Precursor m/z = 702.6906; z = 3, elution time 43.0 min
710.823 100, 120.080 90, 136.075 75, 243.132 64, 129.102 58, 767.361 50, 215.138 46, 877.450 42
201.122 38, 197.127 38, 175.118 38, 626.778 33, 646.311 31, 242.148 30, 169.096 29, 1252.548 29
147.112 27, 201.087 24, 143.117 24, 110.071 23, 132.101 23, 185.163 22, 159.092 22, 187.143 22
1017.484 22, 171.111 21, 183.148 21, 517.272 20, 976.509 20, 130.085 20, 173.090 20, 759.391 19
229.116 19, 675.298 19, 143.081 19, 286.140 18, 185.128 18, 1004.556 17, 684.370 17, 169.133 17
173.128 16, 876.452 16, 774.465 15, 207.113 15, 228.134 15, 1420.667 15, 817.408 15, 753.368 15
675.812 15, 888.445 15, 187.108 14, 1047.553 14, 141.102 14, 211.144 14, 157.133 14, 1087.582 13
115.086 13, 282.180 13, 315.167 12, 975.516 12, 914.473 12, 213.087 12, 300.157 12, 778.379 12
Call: YEAHHGVEITDPAIVAAAEL
How sure: 75%
Next best: none of these (confidence 25%)
Observed mass: 2105.050 Da
Fragment assignments: 710.823 -> b_13++, 136.075 -> imm Y, 243.132 -> y_2-H2O, 767.361 -> b_14++, 626.778 -> b_11++, 242.148 -> int. VAA, 1252.548 -> b_11, 110.071 -> imm H, 132.101 -> y_1, 675.298 -> b_12++, 286.140 -> int. GVE, 282.180 -> int. PAI

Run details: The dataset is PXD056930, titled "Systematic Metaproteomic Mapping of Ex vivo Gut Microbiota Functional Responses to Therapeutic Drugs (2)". The sample: organism: human gut metagenome; material: feces (ex vivo cultured gut microbiota). Peptides were produced with trypsin as the protease. Data were collected with HCD fragmentation on Orbitrap Exploris 480.